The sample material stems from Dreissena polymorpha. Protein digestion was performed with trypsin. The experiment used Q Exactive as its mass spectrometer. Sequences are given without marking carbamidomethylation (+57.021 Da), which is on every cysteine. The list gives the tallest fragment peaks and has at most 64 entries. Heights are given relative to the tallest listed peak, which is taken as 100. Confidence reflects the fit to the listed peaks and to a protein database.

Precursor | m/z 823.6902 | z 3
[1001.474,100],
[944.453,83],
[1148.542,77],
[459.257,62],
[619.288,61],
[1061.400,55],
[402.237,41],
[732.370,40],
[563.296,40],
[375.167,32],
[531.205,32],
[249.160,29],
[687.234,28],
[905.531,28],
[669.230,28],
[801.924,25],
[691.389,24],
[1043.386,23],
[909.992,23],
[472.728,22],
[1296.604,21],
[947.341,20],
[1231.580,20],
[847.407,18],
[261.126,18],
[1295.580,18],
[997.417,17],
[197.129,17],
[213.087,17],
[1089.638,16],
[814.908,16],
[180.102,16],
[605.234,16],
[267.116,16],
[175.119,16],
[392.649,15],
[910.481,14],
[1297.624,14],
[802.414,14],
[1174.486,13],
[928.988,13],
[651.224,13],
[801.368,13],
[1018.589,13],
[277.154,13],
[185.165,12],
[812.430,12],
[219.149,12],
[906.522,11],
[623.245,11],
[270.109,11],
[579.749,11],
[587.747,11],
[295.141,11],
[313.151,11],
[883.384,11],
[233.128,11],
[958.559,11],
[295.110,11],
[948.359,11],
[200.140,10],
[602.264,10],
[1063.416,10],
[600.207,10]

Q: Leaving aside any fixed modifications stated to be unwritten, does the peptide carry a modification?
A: Yes, it has oxidation on M2 and oxidation on M11.

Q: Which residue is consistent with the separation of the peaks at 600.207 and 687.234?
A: A residue mass of 87.032, that of serine (S), matches the observed gap of 87.027.

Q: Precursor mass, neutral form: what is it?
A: 2468.049 Da. Working: subtract the proton mass 1.00728 from the m/z, then multiply by 3.

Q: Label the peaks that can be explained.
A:
b2-CH4SO	213.09
internal PY-CO	233.13
internal PY	261.13
internal M(ox)F-CO	267.12
internal GPD	270.11
internal M(ox)F	295.11
internal GPGT	313.15
internal PYN	375.17
b7^2	392.65
y4	402.24
y5	459.26
y9^2	472.73
b9^2	531.21
b10^2	587.75
b5	600.21
y6-NH3	602.26
y6	619.29
b6-CH4SO	623.25
b6-H2O	669.23
b6	687.23
y7	732.37
y8	847.41
y9	944.45
y10	1001.47
b9-H2O	1043.39
b9	1061.40
y11	1148.54
b10	1174.49
y12-CH4SO	1231.58
y12	1295.58

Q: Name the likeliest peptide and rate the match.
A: EM(ox)HGESPYNIM(ox)FGPDICGPGTK (99%)

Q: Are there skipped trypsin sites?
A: No site was missed.

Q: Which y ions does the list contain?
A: y4, y5, y6, y7, y8, y9, y10, y11 and y12.

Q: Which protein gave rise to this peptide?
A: Calreticulin (DPMN_030533, A0A9D4RI67), residues 122 to 143.

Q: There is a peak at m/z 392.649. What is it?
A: Ion b7^2 is the peak at m/z 392.649: the first 7 residues (EMHGESP), charge 2+.